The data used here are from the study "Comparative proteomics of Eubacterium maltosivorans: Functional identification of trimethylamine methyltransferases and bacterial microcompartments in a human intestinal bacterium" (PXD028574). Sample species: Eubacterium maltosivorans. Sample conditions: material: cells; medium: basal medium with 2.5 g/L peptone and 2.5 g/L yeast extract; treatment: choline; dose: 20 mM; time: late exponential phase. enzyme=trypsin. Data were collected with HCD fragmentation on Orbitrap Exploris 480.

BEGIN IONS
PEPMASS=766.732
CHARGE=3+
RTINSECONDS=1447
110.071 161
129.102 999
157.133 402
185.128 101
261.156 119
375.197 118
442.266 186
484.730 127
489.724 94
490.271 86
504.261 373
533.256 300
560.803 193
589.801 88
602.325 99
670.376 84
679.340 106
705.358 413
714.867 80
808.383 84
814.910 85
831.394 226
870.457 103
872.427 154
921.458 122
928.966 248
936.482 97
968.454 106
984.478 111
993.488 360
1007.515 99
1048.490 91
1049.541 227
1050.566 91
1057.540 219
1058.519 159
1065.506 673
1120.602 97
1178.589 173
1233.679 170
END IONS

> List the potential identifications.
AIKELDEAHILPHGGDQVNNK [99%]

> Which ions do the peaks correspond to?
110.071: imm(H)
129.102: y1-H2O
157.133: a2
185.128: b2
261.156: y2
375.197: y3
442.266: b4
484.730: y9²⁺
504.261: b9²⁺
533.256: y10²⁺
560.803: b10²⁺
589.801: y11²⁺
602.325: y5
670.376: b6
705.358: y19³⁺
714.867: y13²⁺
814.910: y15²⁺
831.394: y8
870.457: b8
872.427: y16²⁺
928.966: y17²⁺
968.454: y9
984.478: y18-H2O²⁺
993.488: y18²⁺
1007.515: b9
1057.540: y19²⁺
1065.506: y10
1120.602: b10
1178.589: y11
1233.679: b11